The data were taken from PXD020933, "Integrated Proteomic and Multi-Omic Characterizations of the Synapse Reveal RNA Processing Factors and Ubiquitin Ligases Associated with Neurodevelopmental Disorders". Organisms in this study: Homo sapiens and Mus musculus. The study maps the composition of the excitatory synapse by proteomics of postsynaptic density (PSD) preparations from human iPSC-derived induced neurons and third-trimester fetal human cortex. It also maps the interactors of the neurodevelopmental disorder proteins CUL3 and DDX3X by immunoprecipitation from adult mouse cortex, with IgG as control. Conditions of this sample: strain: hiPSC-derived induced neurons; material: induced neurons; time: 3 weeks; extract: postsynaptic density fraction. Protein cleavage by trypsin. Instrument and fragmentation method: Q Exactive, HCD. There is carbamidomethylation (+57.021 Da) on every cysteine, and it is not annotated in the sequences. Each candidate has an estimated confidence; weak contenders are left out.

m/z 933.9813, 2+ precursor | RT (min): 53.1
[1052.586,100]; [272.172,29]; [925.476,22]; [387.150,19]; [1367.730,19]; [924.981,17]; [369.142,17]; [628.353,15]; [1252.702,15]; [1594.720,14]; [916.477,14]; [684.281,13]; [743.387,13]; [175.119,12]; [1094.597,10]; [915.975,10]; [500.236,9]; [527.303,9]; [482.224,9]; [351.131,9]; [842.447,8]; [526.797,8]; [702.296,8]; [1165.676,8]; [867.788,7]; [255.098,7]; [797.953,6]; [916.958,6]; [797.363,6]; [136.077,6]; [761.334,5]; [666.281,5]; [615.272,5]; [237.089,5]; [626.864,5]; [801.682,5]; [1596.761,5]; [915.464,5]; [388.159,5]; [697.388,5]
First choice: (ac)-ETNLDSLPLVDTHSKR
Match probability: 85%
Alternatives: none in contention
Mods: acetylation on the N-terminus
Formula: C79H131N23O29
Calculated mass: 1865.9483 Da
Error: -0.1 ppm
Protein: Vimentin (VIM, P08670)
Residues: 425-440
Taxon: Homo sapiens
Order taken from the database: E1-N3, P8-L9, H13-K15
Explained peaks:
| m/z | ion |
|---|---|
| 175.119 | y1+ |
| 527.303 | y4+ |
| 628.353 | y5+ |
| 743.387 | y6+ |
| 842.447 | y7+ |
| 1052.586 | y9+ |
| 526.797 | y9++ |
| 1165.676 | y10+ |
| 1252.702 | y11+ |
| 1367.730 | y12+ |
| 387.150 | b3+ |
| 500.236 | b4+ |
| 702.296 | b6+ |
| 255.098 | b2-H2O+ |
| 369.142 | b3-H2O+ |
| 482.224 | b4-H2O+ |
| 684.281 | b6-H2O+ |
| 797.363 | b7-H2O+ |
| 924.981 | precursor-H2O++ |
| 925.476 | precursor-NH3++ |